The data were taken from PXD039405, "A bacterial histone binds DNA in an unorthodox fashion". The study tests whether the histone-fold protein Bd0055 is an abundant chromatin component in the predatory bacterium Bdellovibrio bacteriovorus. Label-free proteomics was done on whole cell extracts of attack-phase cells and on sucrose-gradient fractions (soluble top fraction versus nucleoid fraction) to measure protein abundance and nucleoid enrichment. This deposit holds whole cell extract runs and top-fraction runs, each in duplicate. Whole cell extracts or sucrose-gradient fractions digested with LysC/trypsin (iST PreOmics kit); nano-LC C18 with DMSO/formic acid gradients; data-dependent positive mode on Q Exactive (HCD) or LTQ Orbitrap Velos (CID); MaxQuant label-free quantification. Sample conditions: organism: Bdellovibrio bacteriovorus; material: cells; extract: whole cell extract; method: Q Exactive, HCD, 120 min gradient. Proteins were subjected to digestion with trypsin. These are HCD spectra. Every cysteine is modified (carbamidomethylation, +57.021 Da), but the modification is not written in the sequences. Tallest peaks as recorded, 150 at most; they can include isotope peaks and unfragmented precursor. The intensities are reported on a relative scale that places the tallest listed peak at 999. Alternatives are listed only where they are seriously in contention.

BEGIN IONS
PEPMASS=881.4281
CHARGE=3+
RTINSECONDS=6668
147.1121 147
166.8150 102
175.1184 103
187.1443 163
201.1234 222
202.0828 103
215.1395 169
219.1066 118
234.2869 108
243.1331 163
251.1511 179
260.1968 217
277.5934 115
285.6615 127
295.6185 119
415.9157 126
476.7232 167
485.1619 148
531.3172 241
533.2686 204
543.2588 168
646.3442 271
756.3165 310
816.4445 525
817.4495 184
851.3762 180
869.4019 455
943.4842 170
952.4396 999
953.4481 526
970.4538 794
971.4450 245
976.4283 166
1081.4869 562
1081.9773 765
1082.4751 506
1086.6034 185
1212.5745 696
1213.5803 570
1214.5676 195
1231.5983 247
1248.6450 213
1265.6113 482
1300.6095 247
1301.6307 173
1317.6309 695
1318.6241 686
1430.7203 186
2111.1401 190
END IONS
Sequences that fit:
1. IHESSDSLTIEISDNGQGLDAEALK	0.90
Mods: none
Precursor error: -3.6 ppm
Matched intensity: 63%
Cleavages seen: 11 of 24
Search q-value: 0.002
Protein match: histidine kinase (kdpD, Q6MLZ7)
Organism: Bdellovibrio bacteriovorus
Neutral mass: 2641.262 Da
Order not shown by the fragments: I1-H2, E3-S7, I10-E11, S13-Q17, G18-L19, A21-A23
Assigned peaks: 147.1121 is y1 +K, 260.1968 is y2 +L, 531.3172 is y5 +AEA, 646.3442 is y6 +D, 816.4445 is y8 +GL, 1317.6309 is y13, 1430.7203 is y14 +I, 251.1511 is b2 +IH, 756.3165 is b7, 869.4019 is b8 +L, 970.4538 is b9 +T, 1212.5745 is b11 +IE, 1300.6095 is y13-NH3, 851.3762 is b8-H2O, 952.4396 is b9-H2O, 476.7232 is b9-H2O²⁺, 533.2686 is b10-H2O²⁺, 187.1443 is int. LT-CO, 201.1234 is int. SL, 215.1395 is int. LT, 243.1331 is int. IE, 817.4495 is y8 iso1, 953.4481 is b9-H2O iso1, 1213.5803 is b11 iso1, 1318.6241 is y13 iso1